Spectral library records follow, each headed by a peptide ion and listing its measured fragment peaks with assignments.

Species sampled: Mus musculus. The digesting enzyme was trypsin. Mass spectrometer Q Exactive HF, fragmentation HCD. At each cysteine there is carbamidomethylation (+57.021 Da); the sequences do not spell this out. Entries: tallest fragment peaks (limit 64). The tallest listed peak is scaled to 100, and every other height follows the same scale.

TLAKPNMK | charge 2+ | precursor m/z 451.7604
70.066 ... 19 imm P;
72.082 ... 20;
74.061 ... 7 a1;
84.045 ... 6;
84.081 ... 27 imm K-NH3;
86.097 ... 24 imm L/I;
101.072 ... 7;
102.055 ... 5;
110.072 ... 8;
112.088 ... 4;
115.087 ... 5;
129.102 ... 65 y1-H2O;
129.113 ... 4;
130.087 ... 8 y1-NH3;
141.066 ... 5;
143.082 ... 4;
147.113 ... 18 y1;
158.093 ... 6;
166.054 ... 4;
169.061 ... 4;
169.133 ... 4;
175.119 ... 30;
186.087 ... 24;
187.144 ... 100 a2;
200.140 ... 11 int. AK;
201.088 ... 4;
212.105 ... 4 int. PN;
215.138 ... 24 b2;
223.156 ... 4;
226.120 ... 4;
228.136 ... 4;
240.135 ... 4;
242.187 ... 4;
274.103 ... 5;
278.155 ... 7 y2;
285.159 ... 4;
289.162 ... 19;
303.961 ... 7;
304.164 ... 4;
343.144 ... 5 int. PNM;
344.696 ... 7 y6 2+;
358.232 ... 5;
367.192 ... 4;
368.195 ... 4;
395.191 ... 10;
401.240 ... 9 y7 2+;
432.242 ... 9;
432.736 ... 7;
441.241 ... 18;
441.752 ... 8;
442.258 ... 11;
442.750 ... 13 p-H2O 2+;
487.298 ... 13;
489.248 ... 42 y4;
489.318 ... 3;
499.317 ... 5;
507.787 ... 6;
540.362 ... 4;
556.363 ... 4;
599.365 ... 4;
612.351 ... 6;
617.349 ... 5 y5;
673.392 ... 3;
688.384 ... 21 y6
Posterior probability: 0.99

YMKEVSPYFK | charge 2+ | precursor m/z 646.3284
102.055 ... 6 imm E;
104.053 ... 7 imm M;
110.072 ... 15;
112.087 ... 5;
120.081 ... 10 imm F;
129.102 ... 53 y1-H2O;
130.086 ... 10 y1-NH3;
136.076 ... 21 imm Y;
147.113 ... 12 y1;
157.108 ... 5;
175.119 ... 33;
187.144 ... 5;
203.120 ... 5;
218.150 ... 5;
219.112 ... 10;
225.170 ... 9;
267.115 ... 9 a2;
270.192 ... 6;
272.172 ... 14;
291.608 ... 7;
302.154 ... 13;
342.647 ... 7;
356.646 ... 5;
357.249 ... 5;
365.652 ... 10;
381.214 ... 5;
407.167 ... 16;
415.237 ... 6;
421.166 ... 9;
430.172 ... 36;
462.266 ... 5;
485.215 ... 14;
485.710 ... 26;
490.755 ... 5 y8-NH3 2+;
494.219 ... 100;
499.275 ... 7 y8 2+;
535.255 ... 6;
553.290 ... 5;
553.793 ... 7;
554.297 ... 9 y4;
556.318 ... 6;
611.315 ... 20;
637.315 ... 15 p-H2O 2+;
641.332 ... 6 y5;
655.395 ... 5;
657.333 ... 5;
673.219 ... 5;
680.340 ... 23;
692.403 ... 12;
719.376 ... 8;
724.394 ... 6;
740.402 ... 6 y6;
744.267 ... 7;
793.444 ... 8;
859.335 ... 18;
869.440 ... 11 y7;
935.438 ... 8;
949.485 ... 46;
951.474 ... 7;
997.538 ... 9 y8;
1021.460 ... 12;
1116.533 ... 13;
1134.547 ... 5;
1135.557 ... 6
Posterior probability: 0.90